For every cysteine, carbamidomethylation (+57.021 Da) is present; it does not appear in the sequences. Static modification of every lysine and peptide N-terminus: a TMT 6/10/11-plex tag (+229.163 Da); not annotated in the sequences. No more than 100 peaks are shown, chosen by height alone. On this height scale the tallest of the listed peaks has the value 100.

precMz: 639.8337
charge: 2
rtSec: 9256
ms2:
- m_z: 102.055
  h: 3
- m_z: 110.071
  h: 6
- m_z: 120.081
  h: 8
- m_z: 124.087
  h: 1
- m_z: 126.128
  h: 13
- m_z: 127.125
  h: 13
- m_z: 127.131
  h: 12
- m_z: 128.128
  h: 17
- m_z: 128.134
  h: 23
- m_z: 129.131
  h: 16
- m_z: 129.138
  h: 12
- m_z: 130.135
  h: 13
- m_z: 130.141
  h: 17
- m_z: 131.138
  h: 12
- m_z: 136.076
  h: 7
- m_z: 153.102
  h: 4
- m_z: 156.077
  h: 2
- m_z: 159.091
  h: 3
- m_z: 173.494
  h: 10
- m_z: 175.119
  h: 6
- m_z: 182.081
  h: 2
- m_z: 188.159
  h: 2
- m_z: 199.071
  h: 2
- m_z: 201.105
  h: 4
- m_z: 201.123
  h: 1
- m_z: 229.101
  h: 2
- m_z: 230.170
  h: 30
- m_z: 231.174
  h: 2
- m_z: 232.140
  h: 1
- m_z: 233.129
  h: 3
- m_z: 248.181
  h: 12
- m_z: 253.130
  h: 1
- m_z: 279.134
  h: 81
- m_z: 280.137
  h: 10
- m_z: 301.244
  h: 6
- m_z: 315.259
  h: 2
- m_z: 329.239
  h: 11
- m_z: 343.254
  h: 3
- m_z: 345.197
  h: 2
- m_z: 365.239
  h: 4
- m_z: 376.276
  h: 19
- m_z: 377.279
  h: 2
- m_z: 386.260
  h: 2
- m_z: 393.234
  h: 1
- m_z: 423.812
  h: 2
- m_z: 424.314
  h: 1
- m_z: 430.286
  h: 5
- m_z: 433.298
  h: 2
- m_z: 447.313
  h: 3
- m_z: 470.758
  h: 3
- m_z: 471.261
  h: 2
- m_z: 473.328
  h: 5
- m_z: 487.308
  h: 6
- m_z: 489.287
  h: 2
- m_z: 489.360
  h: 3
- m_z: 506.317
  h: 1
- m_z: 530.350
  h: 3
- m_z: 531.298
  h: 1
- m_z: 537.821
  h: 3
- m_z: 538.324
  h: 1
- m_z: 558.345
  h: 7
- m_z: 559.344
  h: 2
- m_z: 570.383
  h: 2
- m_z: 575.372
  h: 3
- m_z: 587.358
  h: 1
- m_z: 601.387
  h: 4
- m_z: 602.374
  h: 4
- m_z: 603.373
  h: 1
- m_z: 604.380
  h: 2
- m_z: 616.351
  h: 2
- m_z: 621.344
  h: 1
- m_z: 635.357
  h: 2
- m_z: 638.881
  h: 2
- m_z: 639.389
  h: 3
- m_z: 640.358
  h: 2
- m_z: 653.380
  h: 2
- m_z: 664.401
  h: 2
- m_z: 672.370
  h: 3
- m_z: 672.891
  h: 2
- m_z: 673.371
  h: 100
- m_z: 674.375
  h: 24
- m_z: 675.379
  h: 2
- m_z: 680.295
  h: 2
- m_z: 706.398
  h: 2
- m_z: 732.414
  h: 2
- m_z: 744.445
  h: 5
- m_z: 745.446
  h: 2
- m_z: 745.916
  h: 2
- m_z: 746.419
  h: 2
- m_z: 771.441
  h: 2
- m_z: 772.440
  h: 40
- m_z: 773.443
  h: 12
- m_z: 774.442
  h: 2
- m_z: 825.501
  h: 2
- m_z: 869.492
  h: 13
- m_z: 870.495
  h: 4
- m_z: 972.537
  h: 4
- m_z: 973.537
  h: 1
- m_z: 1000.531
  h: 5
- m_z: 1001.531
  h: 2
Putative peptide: VTGADVPMPY
Confidence in the match: very high, 99%
Monoisotopic mass: 1277.6529 Da
Precursor error: -0.0 ppm
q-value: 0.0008
Organism: Sus scrofa
Cleavage: one end was not made by the enzyme
Residues the ladder does not order: none
Interpreted peaks:
reporter: 126.128
reporter: 127.125
reporter: 127.131
reporter: 128.128
reporter: 128.134
reporter: 129.131
reporter: 129.138
reporter: 130.135
reporter: 130.141
reporter: 131.138
imm. Y: 136.076
y_1: 182.081
PM-CO internal: 201.105
PM internal: 229.101
intact tag: 230.170
intact tag M+1: 231.174
y_2: 279.134
y_2 M+1: 280.137
a_1: 301.244
b_1: 329.239
b_2: 430.286
b_3: 487.308
a_4: 530.350
b_4: 558.345
b_4 M+1: 559.344
b_5: 673.371
b_5 M+1: 674.375
b_5 M+2: 675.379
a_6: 744.445
a_6 M+1: 745.446
b_6: 772.440
b_6 M+1: 773.443
b_6 M+2: 774.442
b_7: 869.492
b_7 M+1: 870.495
a_8: 972.537
a_8 M+1: 973.537
b_8: 1000.531
b_8 M+1: 1001.531

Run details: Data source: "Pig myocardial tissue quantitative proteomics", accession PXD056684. Species of origin: Sus scrofa domesticus. The sample: strain: Large White; material: myocardial tissue. The protease used was trypsin. Instrument: Orbitrap Fusion; fragmentation: HCD.